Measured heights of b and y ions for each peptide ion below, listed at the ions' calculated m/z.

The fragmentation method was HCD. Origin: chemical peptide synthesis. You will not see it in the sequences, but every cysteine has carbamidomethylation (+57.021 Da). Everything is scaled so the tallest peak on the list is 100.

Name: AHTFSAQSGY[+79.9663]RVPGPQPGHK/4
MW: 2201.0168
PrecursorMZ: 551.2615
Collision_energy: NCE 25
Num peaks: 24
147.11 4 y1
209.10 14 b2
308.15 4 b6^2
310.15 4 b3
332.18 5 y6^2
372.18 4 b7^2
409.22 10 y8^2
415.69 4 b8^2
438.25 25 y4
487.23 26 y13^3
529.92 6 y14^3
536.80 3 y10^2
544.25 10 b5
546.25 5 b15^3
615.29 22 b6
663.36 4 y6
686.83 38 y12^2
693.30 10 b12^2
720.38 4 y7
730.35 100 y13^2
743.35 11 b7
770.34 13 b14^2
817.43 6 y8
873.41 4 y16^2

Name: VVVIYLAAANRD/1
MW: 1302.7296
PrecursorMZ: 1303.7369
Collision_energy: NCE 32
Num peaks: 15
199.14 32 b2
290.15 11 y2
298.21 100 b3
404.19 9 y3
411.30 50 b4
475.23 13 y4
546.26 26 y5
574.36 62 b5
617.30 16 y6
687.44 28 b6
730.38 9 y7
758.48 19 b7
829.52 16 b8
893.45 10 y8
1170.70 36 b11

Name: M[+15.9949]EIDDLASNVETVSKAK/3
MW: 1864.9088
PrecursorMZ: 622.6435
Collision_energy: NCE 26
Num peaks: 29
147.11 6 y1
218.15 6 y2
277.09 30 b2
381.72 6 y7^2
390.17 25 b3
431.26 8 y8^2
433.28 10 y4
488.28 10 y9^2
505.20 3 b4
531.79 21 y10^2
532.35 6 y5
567.31 21 y11^2
620.22 13 b5
623.85 24 y12^2
633.39 31 y6
681.37 23 y13^2
733.31 17 b6
738.88 100 y14^2
762.44 61 y7
795.42 94 y15^2
804.34 13 b7
859.94 20 y16^2
861.50 13 y8
891.38 3 b8
975.55 8 y9
1005.42 10 b9
1062.58 13 y10
1104.49 1 b10
1133.62 3 y11

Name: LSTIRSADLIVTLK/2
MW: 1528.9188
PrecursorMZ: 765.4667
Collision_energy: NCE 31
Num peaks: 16
147.11 78 y1
201.12 22 b2
260.20 67 y2
361.24 89 y3
460.31 33 y4
479.27 22 b9^2
535.81 33 b10^2
585.35 22 b11^2
635.87 22 b12^2
686.48 22 y6
844.45 78 b8
957.54 100 b9
1070.62 100 b10
1169.69 78 b11
1270.74 56 b12
1383.82 22 b13

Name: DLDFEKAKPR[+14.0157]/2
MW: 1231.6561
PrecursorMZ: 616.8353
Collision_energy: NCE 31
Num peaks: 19
189.13 28 y1
229.12 38 b2
286.19 37 y2
307.21 10 y5^2
344.15 72 b3
371.73 13 y6^2
414.28 28 y3
445.27 100 y7^2
485.32 80 y4
491.21 11 b4
502.78 84 y8^2
559.32 58 y9^2
613.41 75 y5
620.26 15 b5
742.46 57 y6
819.39 15 b7
889.53 34 y7
947.48 9 b8
1004.55 44 y8

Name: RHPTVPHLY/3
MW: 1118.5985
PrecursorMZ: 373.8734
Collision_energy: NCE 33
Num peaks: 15
147.59 14 b2^2
182.08 21 y1
246.64 12 b4^2
294.17 55 b2
295.17 18 y2
296.17 7 b5^2
344.70 15 b6^2
413.23 4 b7^2
413.73 3 y7^2
432.22 14 y3
492.27 13 b4
529.28 24 y4
591.34 100 b5
628.35 2 y5
688.39 4 b6

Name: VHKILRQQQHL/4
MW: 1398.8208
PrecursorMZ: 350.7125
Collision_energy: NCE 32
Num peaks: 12
132.10 50 y1
237.13 100 b2
269.16 67 y2
365.23 14 b3
405.22 31 y6^2
434.26 83 y10^3
461.76 63 y7^2
502.31 10 b8^2
518.31 46 y8^2
582.35 44 y9^2
809.44 10 y6
922.52 12 y7